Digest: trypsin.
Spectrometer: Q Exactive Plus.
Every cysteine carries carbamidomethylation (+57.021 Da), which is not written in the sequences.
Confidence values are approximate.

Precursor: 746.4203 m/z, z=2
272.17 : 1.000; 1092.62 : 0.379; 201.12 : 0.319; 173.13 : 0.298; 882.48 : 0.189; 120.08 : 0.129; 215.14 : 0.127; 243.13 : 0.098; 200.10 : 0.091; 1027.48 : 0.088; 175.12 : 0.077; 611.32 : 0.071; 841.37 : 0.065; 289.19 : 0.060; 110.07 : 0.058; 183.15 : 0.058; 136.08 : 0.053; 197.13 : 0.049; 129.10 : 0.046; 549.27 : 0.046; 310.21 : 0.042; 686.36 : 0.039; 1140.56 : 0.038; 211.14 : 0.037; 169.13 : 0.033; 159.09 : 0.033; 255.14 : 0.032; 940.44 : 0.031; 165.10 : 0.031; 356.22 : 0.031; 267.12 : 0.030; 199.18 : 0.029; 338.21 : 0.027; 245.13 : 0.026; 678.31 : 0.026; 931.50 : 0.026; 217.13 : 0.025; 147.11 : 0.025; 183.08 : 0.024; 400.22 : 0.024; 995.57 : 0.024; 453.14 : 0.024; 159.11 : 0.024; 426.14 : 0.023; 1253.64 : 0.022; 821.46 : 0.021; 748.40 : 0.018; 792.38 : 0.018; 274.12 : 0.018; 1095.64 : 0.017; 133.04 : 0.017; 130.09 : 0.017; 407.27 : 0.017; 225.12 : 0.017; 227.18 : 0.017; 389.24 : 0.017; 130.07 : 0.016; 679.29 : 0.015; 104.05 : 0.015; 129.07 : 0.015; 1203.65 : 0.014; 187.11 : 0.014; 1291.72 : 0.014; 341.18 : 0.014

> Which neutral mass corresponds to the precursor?
The neutral mass is 1490.826 Da, from (m/z − 1.00728) × 2.

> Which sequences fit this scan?
SLAQPLPVLWDPR
Assignment confidence: 0.99
Next best: -

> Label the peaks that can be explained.
* 159.09 = Imm-W
* 169.13 = internal-PV-CO
* 173.13 = a2
* 175.12 = y1
* 183.15 = internal-PL-CO
* 197.13 = internal-PV
* 200.10 = internal-AQ
* 201.12 = b2
* 211.14 = internal-PL
* 255.14 = y2-NH3
* 272.17 = y2
* 310.21 = internal-LPV
* 400.22 = b4
* 407.27 = internal-PLPV
* 611.32 = internal-PVLWD
* 686.36 = y5
* 882.48 = y7
* 995.57 = y8
* 1092.62 = y9
* 1203.65 = b11-NH3
* 1291.72 = y11

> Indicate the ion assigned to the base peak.
m/z 272.17 is assigned as y2, that is, the last 2 residues (PR), charge 1+.

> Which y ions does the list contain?
y1, y2, y5, y7, y8, y9 and y11.

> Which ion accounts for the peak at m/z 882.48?
The signal at m/z 882.48 is annotated y7: the last 7 residues (PVLWDPR), charge 1+.